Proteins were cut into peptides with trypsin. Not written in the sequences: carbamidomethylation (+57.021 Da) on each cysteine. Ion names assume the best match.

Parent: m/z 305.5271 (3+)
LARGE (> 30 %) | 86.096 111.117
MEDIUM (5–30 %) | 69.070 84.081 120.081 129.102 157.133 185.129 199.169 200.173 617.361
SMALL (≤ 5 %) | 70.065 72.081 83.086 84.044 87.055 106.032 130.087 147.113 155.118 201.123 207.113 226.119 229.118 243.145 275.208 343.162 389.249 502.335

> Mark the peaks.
{"y(1) +K": 147.113, "y(2) +K": 275.208, "y(3) +N": 389.249, "y(4) +L": 502.335, "y(5) +D": 617.361, "b(2) +IA": 185.129, "y(1)-H2O": 129.102, "y(1)-NH3": 130.087, "a(2)": 157.133, "internal-LD-CO": 201.123, "internal-LD": 229.118, "internal-NK": 243.145, "internal-DLN": 343.162, "Imm-K-NH3": 84.081, "Imm-L/I": 86.096, "Imm-N": 87.055}

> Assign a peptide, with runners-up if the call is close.
IALDLNKK - 0.99